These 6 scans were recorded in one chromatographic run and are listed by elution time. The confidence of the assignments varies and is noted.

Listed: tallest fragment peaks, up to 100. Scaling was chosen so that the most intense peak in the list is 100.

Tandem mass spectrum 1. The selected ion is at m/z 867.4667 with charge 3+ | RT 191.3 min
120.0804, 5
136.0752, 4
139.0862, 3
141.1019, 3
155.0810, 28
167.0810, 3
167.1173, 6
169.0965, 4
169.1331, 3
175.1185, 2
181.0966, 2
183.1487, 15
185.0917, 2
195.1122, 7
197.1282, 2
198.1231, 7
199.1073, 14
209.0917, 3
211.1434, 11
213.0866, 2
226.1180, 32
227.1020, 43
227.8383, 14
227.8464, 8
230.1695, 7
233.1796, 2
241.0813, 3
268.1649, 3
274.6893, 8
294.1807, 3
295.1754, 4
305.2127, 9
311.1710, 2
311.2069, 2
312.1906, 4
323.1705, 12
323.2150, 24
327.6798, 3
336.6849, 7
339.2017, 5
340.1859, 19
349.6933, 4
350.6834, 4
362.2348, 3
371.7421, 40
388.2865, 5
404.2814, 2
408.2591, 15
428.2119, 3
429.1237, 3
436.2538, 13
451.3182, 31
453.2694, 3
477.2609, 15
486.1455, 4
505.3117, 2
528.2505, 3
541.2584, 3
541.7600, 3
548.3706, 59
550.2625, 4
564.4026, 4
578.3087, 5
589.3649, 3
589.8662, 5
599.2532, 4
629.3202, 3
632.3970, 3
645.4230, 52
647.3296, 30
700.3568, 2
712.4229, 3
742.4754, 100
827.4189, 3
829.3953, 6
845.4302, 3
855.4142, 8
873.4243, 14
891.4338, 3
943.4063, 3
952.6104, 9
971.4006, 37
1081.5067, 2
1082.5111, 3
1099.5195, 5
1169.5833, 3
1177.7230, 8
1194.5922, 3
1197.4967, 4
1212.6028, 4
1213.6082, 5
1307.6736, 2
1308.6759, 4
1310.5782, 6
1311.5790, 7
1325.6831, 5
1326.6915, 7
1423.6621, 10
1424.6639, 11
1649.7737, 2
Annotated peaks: 451.32 = y1; 548.37 = y2; 274.69 = y2(2+); 645.42 = y3; 323.22 = y3(2+); 742.48 = y4; 371.74 = y4(2+); 952.61 = y6; 1177.72 = y9; 589.36 = y9(2+); 362.23 = b1; 477.26 = b2; 578.31 = b3; 971.40 = b6; 1197.50 = b8; 1310.58 = b9; 1423.66 = b10; 647.33 = b4-98; 873.42 = b6-98; 1099.52 = b8-98; 1212.60 = b9-98; 1325.68 = b10-98; 943.41 = a6; 141.10 = internal AP-28; 155.08 = internal PG; 167.12 = internal PP-28; 169.10 = internal AP; 183.15 = internal LP-28; 195.11 = internal PP; 199.11 = internal PE-28; 209.09 = internal PE-18; 211.14 = internal LP; 226.12 = internal PGA; 227.10 = internal PE; 268.16 = internal LPG; 323.17 = internal PGAP; 339.20 = internal LPGA; 340.19 = internal PEL; 436.25 = internal PGAPL; 453.27 = internal PELL; 305.21 = tag ion; 589.87 = y9(2+) 13C; 1213.61 = b9-98 13C; 1311.58 = b9 13C; 1326.69 = b10-98 13C; 1424.66 = b10 13C
Candidate: (tmtpro)-GDTS(ph)PEPELLPGAPLPPPK(tmtpro) (near certain, 99%)

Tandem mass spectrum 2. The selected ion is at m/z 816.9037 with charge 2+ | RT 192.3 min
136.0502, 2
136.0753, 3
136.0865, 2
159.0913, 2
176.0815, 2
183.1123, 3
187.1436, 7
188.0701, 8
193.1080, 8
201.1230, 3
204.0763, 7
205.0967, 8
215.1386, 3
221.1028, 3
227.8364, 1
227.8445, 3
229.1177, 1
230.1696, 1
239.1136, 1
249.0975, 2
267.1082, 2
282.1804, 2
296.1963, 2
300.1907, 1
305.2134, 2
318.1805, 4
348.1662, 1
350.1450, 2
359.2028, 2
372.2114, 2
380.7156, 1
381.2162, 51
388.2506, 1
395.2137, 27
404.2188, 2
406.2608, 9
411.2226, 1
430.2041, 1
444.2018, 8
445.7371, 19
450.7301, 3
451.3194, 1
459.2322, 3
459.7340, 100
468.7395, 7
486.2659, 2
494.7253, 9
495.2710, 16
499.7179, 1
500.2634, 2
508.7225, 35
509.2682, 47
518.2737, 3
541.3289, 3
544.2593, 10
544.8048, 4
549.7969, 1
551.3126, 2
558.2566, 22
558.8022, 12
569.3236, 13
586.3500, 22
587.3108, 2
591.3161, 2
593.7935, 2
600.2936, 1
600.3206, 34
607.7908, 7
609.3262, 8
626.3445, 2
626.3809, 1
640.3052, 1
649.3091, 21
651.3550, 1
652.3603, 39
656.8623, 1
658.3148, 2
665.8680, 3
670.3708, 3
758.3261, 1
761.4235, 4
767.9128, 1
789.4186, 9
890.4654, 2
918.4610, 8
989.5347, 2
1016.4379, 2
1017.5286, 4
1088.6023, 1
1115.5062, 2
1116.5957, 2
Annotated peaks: 205.10 = y1; 318.18 = y2; 406.26 = b1; 569.32 = b2; 1016.44 = b5; 508.72 = b5(2+); 1115.51 = b6; 558.26 = b6(2+); 607.79 = b7(2+); 658.31 = b8(2+); 551.31 = b2-18; 652.36 = b3-98; 789.42 = b4-98; 918.46 = b5-98; 459.73 = b5-98(2+); 499.72 = b5-18(2+); 1017.53 = b6-98; 509.27 = b6-98(2+); 1116.60 = b7-98; 558.80 = b7-98(2+); 609.33 = b8-98(2+); 649.31 = b8-18(2+); 665.87 = b9-98(2+); 541.33 = a2; 767.91 = parent-98(2+); 183.11 = internal VT-18; 187.14 = internal TL-28; 201.12 = internal VT; 215.14 = internal TL; 229.12 = internal EV; 239.11 = internal HE-28; 249.10 = internal HE-18; 267.11 = internal HE; 282.18 = internal VVT-18; 300.19 = internal VVT; 136.08 = imm. Y; 159.09 = imm. W; 305.21 = tag ion
Candidate: (tmtpro)-TYT(ph)HEVVTLW (near certain, 99%)

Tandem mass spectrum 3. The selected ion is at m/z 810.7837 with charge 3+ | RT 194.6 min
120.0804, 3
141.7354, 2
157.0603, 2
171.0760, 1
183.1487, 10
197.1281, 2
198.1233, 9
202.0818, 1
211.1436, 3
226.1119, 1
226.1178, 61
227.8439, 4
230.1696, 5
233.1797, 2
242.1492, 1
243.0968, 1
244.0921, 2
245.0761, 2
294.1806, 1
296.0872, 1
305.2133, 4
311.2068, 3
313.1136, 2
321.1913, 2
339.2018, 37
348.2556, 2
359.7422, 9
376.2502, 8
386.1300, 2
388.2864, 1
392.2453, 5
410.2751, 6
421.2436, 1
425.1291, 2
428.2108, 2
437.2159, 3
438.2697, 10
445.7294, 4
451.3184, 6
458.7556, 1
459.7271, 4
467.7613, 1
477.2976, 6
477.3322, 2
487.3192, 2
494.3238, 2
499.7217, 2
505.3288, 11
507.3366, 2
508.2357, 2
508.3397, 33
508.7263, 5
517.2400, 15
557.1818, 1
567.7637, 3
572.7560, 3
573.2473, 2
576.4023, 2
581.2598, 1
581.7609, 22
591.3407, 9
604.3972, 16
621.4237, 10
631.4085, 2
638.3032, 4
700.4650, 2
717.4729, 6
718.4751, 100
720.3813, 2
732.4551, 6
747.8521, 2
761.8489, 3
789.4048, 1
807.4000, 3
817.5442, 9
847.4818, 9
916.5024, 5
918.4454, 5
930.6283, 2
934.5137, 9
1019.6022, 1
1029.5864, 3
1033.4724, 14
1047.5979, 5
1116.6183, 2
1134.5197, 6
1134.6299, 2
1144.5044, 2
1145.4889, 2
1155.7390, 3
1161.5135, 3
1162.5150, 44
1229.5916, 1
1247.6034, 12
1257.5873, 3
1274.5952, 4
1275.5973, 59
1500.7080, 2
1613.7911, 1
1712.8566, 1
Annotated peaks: 451.32 = y1; 508.34 = y2; 621.42 = y3; 718.48 = y4; 359.74 = y4(2+); 817.54 = y5; 930.63 = y6; 1155.74 = y8; 376.25 = b1; 477.30 = b2; 591.34 = b3; 720.38 = b4; 789.40 = b5; 918.45 = b6; 1033.47 = b7; 1162.52 = b8; 1275.60 = b9; 1500.71 = b11; 1613.79 = b12; 1712.86 = b13; 604.40 = y3-17; 700.47 = y4-18; 1144.50 = b8-18; 1145.49 = b8-17; 1257.59 = b9-18; 348.26 = a1; 1134.52 = a8; 1247.60 = a9; 183.15 = internal IP-28; 197.13 = internal VP; 198.12 = internal PQ-28; 211.14 = internal IP; 226.12 = internal PQ; 242.15 = internal QL; 244.09 = internal NE; 245.08 = internal ED; 313.11 = internal NES(-h2o); 339.20 = internal IPQ; 438.27 = internal PQLV; 305.21 = tag ion
Candidate: (tmtpro)-ATNES(-h2o)EDEIPQLVPIGK(tmtpro) (very likely, 90%)

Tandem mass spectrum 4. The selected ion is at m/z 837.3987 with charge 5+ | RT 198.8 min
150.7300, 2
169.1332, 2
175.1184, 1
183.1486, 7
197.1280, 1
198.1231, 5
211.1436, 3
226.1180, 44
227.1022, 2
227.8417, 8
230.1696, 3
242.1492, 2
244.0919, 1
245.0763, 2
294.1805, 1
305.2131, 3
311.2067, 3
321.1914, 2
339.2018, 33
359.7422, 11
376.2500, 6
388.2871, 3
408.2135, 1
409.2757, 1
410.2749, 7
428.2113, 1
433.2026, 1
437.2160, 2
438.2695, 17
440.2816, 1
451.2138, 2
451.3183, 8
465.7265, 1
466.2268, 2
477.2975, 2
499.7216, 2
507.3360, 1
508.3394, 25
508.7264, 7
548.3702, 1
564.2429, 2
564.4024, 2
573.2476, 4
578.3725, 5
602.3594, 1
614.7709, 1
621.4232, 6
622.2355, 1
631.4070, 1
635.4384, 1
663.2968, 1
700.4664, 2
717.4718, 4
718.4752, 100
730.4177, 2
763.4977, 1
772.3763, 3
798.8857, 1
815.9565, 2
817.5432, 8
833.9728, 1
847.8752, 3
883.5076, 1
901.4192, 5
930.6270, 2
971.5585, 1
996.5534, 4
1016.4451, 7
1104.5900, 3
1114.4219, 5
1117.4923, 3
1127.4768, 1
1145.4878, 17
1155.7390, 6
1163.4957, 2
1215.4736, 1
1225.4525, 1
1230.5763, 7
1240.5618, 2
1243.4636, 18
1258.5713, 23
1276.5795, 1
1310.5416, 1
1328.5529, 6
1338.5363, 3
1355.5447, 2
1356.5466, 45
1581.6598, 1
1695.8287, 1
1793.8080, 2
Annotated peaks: no ion series assigned
Candidate: unknown

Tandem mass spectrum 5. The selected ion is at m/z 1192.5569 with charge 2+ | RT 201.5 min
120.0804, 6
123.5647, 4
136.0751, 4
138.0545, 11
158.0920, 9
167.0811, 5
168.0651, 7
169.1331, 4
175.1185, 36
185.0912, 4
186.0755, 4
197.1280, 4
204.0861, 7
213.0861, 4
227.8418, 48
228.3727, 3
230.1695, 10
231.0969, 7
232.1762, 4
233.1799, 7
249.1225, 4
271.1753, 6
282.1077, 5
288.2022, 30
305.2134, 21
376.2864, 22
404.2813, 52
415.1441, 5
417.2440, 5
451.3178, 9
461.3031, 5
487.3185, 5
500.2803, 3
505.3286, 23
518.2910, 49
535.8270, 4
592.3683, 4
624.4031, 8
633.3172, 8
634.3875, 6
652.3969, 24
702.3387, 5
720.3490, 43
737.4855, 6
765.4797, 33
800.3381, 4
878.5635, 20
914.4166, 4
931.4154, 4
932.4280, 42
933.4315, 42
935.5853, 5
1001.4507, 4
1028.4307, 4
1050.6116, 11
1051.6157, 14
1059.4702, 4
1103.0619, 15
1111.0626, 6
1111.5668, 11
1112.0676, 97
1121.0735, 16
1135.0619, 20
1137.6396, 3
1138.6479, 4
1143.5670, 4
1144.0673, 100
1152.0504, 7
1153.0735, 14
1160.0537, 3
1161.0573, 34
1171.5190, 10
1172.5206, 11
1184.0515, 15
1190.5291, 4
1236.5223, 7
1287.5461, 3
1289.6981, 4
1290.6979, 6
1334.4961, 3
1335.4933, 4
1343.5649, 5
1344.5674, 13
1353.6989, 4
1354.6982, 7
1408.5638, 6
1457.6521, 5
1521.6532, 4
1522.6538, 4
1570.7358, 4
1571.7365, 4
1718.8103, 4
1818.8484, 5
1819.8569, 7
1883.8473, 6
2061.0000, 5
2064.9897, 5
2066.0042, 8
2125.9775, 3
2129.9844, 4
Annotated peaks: 175.12 = y1; 288.20 = y2; 417.24 = y3; 518.29 = y4; 633.32 = y5; 720.35 = y6; 932.43 = y8; 404.28 = b1; 505.33 = b2; 652.40 = b3; 765.48 = b4; 878.56 = b5; 935.59 = b6; 1050.61 = b7; 1137.64 = b8; 158.09 = y1-17; 271.18 = y2-17; 500.28 = y4-18; 702.34 = y6-18; 914.42 = y8-18; 1001.45 = y9-98; 487.32 = b2-18; 634.39 = b3-18; 1353.70 = b10-98; 376.29 = a1; 624.40 = a3; 737.49 = a4; 1160.05 = parent-64(2+); 415.14 = internal PDSD; 120.08 = imm. F; 305.21 = tag ion; 933.43 = y8 13C; 1051.62 = b7 13C; 1138.65 = b8 13C; 1354.70 = b10-98 13C
Candidate: (tmtpro)-VTFLIGDSM(ox)S(ph)PDSDTELR picked at isotope +1 (near certain, 98%)

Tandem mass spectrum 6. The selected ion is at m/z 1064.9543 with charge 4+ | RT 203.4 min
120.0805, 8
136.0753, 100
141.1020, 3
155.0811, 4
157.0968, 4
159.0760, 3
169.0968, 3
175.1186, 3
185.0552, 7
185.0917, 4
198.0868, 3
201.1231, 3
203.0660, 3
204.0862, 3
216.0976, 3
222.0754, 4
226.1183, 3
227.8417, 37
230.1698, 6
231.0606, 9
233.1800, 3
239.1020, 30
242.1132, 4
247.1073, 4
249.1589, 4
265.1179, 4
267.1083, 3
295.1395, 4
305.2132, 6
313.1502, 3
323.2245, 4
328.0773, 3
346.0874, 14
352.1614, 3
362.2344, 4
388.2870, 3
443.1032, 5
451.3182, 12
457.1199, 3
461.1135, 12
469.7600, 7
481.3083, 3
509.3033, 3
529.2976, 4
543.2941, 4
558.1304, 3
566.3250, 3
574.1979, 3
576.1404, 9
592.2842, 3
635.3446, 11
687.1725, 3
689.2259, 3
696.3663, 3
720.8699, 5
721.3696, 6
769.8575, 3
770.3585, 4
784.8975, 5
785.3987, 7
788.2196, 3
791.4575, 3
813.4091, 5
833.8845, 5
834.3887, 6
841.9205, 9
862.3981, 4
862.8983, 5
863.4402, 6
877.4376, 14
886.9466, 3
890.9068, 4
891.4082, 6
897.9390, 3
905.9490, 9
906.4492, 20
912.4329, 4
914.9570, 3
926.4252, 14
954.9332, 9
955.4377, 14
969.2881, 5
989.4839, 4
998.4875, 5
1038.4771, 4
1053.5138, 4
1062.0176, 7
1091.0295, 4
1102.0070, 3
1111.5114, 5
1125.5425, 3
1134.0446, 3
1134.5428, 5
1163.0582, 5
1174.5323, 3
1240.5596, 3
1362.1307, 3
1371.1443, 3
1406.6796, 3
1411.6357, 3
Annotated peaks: 239.10 = y2; 362.23 = b1; 509.30 = b2; 566.33 = b3; 592.28 = b7(2+); 769.86 = b11(2+); 833.88 = b12(2+); 862.40 = b13(2+); 890.91 = b14(2+); 926.43 = b15(2+); 954.93 = b16(2+); 635.34 = b4-98; 469.76 = b6-98(2+); 543.29 = b7-98(2+); 720.87 = b11-98(2+); 784.90 = b12-98(2+); 813.41 = b13-98(2+); 841.92 = b14-98(2+); 877.44 = b15-98(2+); 905.95 = b16-98(2+); 1062.02 = b19-98(2+); 1102.01 = b19-18(2+); 1134.04 = b21-98(2+); 481.31 = a2; 155.08 = internal GP; 157.10 = internal PS-28; 159.08 = internal GT; 185.09 = internal PS; 198.09 = internal SQ-18; 203.07 = internal DD-28; 216.10 = internal SQ; 226.12 = internal AGP; 231.06 = internal DD; 242.11 = internal PSG; 247.11 = internal YT-18; 265.12 = internal YT; 295.14 = internal PSQ-18; 313.15 = internal PSQ; 346.09 = internal DDD; 120.08 = imm. F; 136.08 = imm. Y; 305.21 = tag ion; 721.37 = b11-98(2+) 13C; 770.36 = b11(2+) 13C; 785.40 = b12-98(2+) 13C; 834.39 = b12(2+) 13C; 862.90 = b13(2+) 13C; 891.41 = b14(2+) 13C; 906.45 = b16-98(2+) 13C; 955.44 = b16(2+) 13C; 1134.54 = b21-98(2+) 13C
Candidate: (tmtpro)-GFGS(ph)FRFPSGNQGGAGPSQGSGGGTGGSVYTEDNDDDLYG picked at isotope +1 (long shot, 35%); or (tmtpro)-GFGS(ph)FRFPSGNQGGAGPSQGSGGGTGGSVYTEDN(deam)DDDLYG (long shot, 35%); or (tmtpro)-GFGS(ph)FRFPSGNQGGAGPSQ(deam)GSGGGTGGSVYTEDNDDDLYG (long shot, 20%)

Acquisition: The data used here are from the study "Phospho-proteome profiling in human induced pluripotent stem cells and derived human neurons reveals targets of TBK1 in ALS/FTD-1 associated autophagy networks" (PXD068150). The sample under study is from Homo sapiens. Experimental condition: method: TMTpro 18-plex, Orbitrap HCD MS2. Protease used: trypsin. Method used for fragmentation: HCD.